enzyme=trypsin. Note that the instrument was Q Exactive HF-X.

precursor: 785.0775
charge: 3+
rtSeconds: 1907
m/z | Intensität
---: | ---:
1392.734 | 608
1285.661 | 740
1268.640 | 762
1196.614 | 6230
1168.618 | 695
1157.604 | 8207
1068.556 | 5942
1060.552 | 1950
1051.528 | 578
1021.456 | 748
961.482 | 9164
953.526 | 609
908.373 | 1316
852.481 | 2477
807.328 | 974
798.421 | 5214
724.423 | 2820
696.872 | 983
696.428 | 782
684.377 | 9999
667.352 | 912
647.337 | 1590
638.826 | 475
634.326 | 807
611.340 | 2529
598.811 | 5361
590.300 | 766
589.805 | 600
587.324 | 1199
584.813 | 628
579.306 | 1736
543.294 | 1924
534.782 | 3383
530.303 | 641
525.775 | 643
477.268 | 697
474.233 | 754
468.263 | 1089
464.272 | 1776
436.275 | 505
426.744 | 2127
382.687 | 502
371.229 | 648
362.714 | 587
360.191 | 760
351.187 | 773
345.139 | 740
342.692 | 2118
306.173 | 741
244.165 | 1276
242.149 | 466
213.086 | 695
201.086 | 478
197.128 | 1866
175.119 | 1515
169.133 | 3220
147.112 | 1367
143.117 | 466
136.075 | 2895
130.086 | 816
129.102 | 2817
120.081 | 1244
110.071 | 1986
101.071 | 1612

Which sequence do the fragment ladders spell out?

Given a precursor m/z of 785.0775 and a charge of 3+, the neutral mass equals 2352.211 Da.

y series from the C-terminal end, starting value H2O + H+ (19.018):
y1 175.119: +156.101 = R
y(n) 530.303: +355.184 = an unresolved gap
y(n) 587.324: +57.021 = G
y(n) 684.377: +97.053 = P
y(n) 798.421: +114.044 = N
y(n) 961.482: +163.061 = Y
y(n) 1060.552: +99.070 = V
y(n) 1157.604: +97.052 = P
y(n) 1285.661: +128.057 = Q
What remains between the final y ion and the whole peptide (MH+)? 1067.56 = an unresolved gap

b series, N-terminal end first, starting from the mass of a proton (1.007):
b(n) 351.187: +350.180 = an unresolved gap
b(n) 464.272: +113.085 = L/I
b(n) 611.340: +147.068 = F
b(n) 724.423: +113.083 = L/I
b(n) 852.481: +128.058 = Q
b(n) 953.526: +101.045 = T
b(n) 1068.556: +115.030 = D
b(n) 1196.614: +128.058 = Q
b(n) 1392.734: +196.120 = a gap that could be P + V

Sequence with mass gaps: <350.180>LFLQTDQPVYNPG<355.184>R. I and L are not distinguished.

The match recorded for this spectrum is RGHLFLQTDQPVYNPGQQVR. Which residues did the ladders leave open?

The gap of 350.180 is RGH, calculated 350.181.
The gap of 355.184 is QQV, calculated 355.186.
The peptide's calculated mass is 2352.209 Da.

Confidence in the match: high
Interpreted peaks:
| m/z | ion |
|---|---|
| 684.377 | y6 |
| 961.482 | y8 |
| 1157.604 | y10 |
| 1196.614 | b10 |
| 1068.556 | b9 |
| 598.811 | b10^2 |
| 798.421 | y7 |
| 534.782 | b9^2 |
| 169.133 | internal-PV-28 |
| 136.075 | immonium Y |
| 724.423 | b6 |
| 611.340 | b5 |
| 852.481 | b7 |
| 426.744 | b7^2 |
| 342.692 | y6^2 |
| 110.071 | immonium H |
| 1060.552 | y9 |
| 197.128 | internal-PV |
| 464.272 | b4 |
| 579.306 | y10^2 |
| 101.071 | immonium Q |
| 647.337 | b11^2 |
| 175.119 | y1 |
| 120.081 | immonium F |
| 587.324 | y5 |
| 468.263 | b8-18^2 |
| 696.872 | b12^2 |
| 667.352 | y6-17 |
| 696.428 | a6 |
| 351.187 | b3 |
| 590.300 | b10-17^2 |
| 1268.640 | y11-17 |
| 360.191 | internal-PVY |
| 474.233 | internal-PVYN |
| 306.173 | b5^2 |
| 345.139 | internal-QTD |
| 1285.661 | y11 |
| 477.268 | b8^2 |
| 1168.618 | a10 |
| 525.775 | b9-18^2 |
| 530.303 | y4 |
| 953.526 | b8 |
| 1392.734 | b12 |
| 589.805 | b10-18^2 |
| 362.714 | b6^2 |
| 1051.528 | b9-17 |
| 436.275 | a4 |
| 638.826 | b11-17^2 |
| 242.149 | internal-LQ |